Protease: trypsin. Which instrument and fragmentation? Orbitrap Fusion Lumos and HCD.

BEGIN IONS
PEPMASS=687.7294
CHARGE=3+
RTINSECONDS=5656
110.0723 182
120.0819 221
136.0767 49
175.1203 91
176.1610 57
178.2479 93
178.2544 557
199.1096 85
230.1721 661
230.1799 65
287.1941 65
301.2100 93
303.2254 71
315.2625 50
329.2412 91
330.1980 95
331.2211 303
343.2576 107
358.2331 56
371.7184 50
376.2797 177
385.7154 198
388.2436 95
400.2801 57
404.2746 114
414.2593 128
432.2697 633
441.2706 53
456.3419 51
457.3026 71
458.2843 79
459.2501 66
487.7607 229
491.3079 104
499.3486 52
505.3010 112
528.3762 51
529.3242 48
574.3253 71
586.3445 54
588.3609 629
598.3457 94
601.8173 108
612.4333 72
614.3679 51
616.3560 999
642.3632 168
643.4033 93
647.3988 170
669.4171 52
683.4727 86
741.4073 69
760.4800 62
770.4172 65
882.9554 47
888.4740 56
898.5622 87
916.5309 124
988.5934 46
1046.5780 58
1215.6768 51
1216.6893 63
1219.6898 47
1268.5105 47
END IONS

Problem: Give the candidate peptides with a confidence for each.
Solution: (+229.16)-QFHQFGVEVLGVDK(+229.16)
Assignment confidence: secure

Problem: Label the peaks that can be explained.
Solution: 230.17 tag ion; 487.76 b6++; 120.08 immonium F; 385.72 b4++; 110.07 immonium H; 376.28 y1; 647.40 y4; 642.36 b3; 505.30 b2; 601.82 b8++; 491.31 y2; 459.25 b5++; 770.42 b4; 760.48 y5; 358.23 b1; 614.37 a3; 988.59 y7

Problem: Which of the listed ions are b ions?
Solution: b1, b2, b3, b4, b5, b6 and b8.

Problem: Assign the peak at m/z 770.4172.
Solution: m/z 770.4172 corresponds to b4, i.e. the first 4 residues (QFHQ), charge 1+.

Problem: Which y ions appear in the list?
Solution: y1, y2, y4, y5 and y7.